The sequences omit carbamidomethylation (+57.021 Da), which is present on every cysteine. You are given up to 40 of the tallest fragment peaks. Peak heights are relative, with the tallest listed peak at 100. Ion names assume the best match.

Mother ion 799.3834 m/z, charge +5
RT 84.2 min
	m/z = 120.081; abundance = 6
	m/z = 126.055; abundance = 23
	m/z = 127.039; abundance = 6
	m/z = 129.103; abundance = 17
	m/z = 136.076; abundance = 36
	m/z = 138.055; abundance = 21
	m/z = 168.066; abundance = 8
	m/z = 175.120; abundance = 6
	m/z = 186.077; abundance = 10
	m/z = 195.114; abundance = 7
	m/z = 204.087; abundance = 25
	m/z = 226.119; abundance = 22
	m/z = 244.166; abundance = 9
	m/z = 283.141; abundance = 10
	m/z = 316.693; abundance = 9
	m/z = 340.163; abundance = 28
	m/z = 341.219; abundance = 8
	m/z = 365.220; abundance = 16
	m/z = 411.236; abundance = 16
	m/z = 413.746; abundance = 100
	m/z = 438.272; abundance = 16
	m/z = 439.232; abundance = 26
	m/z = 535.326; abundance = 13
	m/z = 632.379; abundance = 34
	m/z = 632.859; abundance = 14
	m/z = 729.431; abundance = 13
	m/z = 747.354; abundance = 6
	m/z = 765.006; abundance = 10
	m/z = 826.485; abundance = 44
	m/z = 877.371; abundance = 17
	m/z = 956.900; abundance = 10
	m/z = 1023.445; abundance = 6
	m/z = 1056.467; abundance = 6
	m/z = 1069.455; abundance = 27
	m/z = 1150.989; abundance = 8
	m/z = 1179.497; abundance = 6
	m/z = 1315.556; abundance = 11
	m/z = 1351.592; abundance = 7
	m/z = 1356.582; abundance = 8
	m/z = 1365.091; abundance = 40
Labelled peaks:
244.17 → y2 +PK
341.22 → y3 +P
438.27 → y4 +P
535.33 → y5 +P
632.38 → y6 +P
316.69 → y6++
729.43 → y7 +P
365.22 → y7++
826.49 → y8 +P
413.75 → y8++
632.86 → y13++
956.90 → b18++
1069.46 → b20++ +PQ
1150.99 → b21++ +Y
1179.50 → b22++ +G
1315.56 → b25++ +SQG
877.37 → b25+++
1365.09 → b26++ +V
1023.45 → b30+++
1056.47 → b31+++ +V
129.10 → y1-H2O
1356.58 → b26-NH3++
195.11 → int. PP
226.12 → int. PQ
283.14 → int. PQG
340.16 → int. PQGG
439.23 → int. PQGGV
136.08 → imm Y
Leading candidate: SAED(me)HEQANYGGYHPQGGPQYGSQGVPQGGVPPPPPPPK
Probability correct: 15%
Next best: SAE(me)DHEQANYGGYHPQGGPQYGSQGVPQGGVPPPPPPPK, probability 10%; SAEDHE(me)QANYGGYHPQGGPQYGSQGVPQGGVPPPPPPPK, probability 10%
Measured neutral mass: 3991.881 Da

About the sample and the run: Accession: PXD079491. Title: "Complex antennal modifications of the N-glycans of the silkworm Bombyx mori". Biological source: Bombyx mori. Sample details: extract: HILIC glycopeptide enrichment, trypsin in-solution digest. Proteins were subjected to digestion with trypsin. Instrument: Q Exactive HF; fragmentation: HCD.